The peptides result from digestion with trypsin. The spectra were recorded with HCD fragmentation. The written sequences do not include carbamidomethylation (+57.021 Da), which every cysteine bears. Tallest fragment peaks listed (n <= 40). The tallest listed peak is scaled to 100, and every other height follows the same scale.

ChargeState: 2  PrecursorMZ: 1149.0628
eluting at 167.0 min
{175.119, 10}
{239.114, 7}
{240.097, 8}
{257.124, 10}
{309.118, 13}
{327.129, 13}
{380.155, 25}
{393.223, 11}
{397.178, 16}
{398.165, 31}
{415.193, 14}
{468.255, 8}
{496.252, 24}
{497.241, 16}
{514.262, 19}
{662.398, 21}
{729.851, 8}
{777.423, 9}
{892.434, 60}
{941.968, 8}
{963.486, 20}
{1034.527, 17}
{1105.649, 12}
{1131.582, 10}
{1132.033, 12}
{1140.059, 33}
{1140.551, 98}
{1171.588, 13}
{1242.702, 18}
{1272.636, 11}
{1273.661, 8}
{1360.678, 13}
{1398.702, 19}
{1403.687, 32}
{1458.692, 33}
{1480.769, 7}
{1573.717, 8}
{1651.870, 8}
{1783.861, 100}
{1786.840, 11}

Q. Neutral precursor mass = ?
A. 2296.111 Da = 2 × (m/z − 1.00728).

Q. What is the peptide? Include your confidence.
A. QQSAVPLDGETHAGEDVAVFAR (secure, 99%)

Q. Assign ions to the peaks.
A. 175.119 (y1), 393.223 (y3), 662.398 (y6), 777.423 (y7), 963.486 (y9), 1034.527 (y10), 1171.588 (y11), 1272.636 (y12), 1458.692 (y14), 729.851 (y14++), 1573.717 (y15), 1783.861 (y17), 892.434 (y17++), 941.968 (y18++), 257.124 (b2), 415.193 (b4), 514.262 (b5), 239.114 (b2-H2O), 240.097 (b2-NH3), 327.129 (b3-NH3), 397.178 (b4-H2O), 398.165 (b4-NH3), 496.252 (b5-H2O), 497.241 (b5-NH3), 1140.059 (precursor-H2O++), 1140.551 (precursor-NH3++)

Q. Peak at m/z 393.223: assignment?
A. Ion: y3. m/z: 393.223. Corresponds to the last 3 residues (FAR), charge 1+.

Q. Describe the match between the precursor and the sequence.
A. Calculated m/z 1149.0615 implies an error of +1.2 ppm.

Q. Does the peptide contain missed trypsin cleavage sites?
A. No.

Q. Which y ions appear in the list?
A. y1, y3, y6, y7, y9, y10, y11, y12, y14, y15, y17 and y18.